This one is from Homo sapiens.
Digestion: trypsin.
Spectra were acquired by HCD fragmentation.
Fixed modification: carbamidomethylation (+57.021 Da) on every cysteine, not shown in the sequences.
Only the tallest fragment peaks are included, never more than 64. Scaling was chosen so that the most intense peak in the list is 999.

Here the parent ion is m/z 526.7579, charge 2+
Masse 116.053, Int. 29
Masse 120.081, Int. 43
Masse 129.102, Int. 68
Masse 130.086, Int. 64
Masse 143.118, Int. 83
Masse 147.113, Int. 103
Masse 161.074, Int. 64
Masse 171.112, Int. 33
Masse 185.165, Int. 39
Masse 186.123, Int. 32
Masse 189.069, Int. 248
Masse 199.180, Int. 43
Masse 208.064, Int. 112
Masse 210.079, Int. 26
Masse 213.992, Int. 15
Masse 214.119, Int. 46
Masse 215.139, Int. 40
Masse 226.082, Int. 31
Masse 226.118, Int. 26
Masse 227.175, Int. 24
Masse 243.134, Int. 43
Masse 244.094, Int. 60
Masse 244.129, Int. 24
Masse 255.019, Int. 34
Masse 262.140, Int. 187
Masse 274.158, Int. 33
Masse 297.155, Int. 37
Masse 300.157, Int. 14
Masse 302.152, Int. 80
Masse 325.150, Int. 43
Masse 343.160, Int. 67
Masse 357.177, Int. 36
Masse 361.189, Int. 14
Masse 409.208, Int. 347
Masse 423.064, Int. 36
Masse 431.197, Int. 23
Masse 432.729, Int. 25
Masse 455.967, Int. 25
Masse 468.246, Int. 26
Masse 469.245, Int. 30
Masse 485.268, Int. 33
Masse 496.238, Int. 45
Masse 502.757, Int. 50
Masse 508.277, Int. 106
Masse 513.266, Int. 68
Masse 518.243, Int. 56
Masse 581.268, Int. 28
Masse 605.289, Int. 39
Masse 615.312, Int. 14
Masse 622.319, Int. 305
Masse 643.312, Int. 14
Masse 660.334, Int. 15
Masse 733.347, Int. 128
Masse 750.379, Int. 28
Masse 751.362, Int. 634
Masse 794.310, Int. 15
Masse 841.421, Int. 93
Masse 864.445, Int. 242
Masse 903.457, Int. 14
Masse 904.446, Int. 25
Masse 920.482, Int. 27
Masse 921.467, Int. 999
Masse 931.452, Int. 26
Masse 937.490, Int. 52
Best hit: MGIQ[+0.9840]NVFDK
Est. probability: 99%
Alternative assignments: none in contention
Elemental formula: C46H73N11O15S; Calculated mass: 1051.5008 Da; Matched intensity: 80%; Backbone bonds with an ion: 8 of 8; Source protein: Serpin A9 (SERPINA9, Q86WD7); Precursor neutral mass: 1051.501 Da; Stretches of unproven order: none
Labelled peaks: y1+ (147.113), y2+ (262.140), y3+ (409.208), y4+ (508.277), y5+ (622.319), y6+ (751.362), y7+ (864.445), y7++ (432.729), y8+ (921.467), b2+ (189.069), b3+ (302.152), b4+ (431.197), y1-H2O+ (129.102), y1-NH3+ (130.086), y2-H2O+ (244.129), y5-NH3+ (605.289), y6-H2O+ (733.347), y8-H2O+ (903.457), y8-NH3+ (904.446), a2+ (161.074), a3+ (274.158), p-NH3++ (518.243), internal GI-CO (143.118), internal GI (171.112), internal NV-CO (186.123), internal NV (214.119), internal IQ[+0.9840]-CO (215.139), internal IQ[+0.9840] (243.134), internal Q[+0.9840]N (244.094), internal GIQ[+0.9840] (300.157), internal Q[+0.9840]NV (343.160), internal IQ[+0.9840]N (357.177), internal NVF (361.189), imm F (120.081)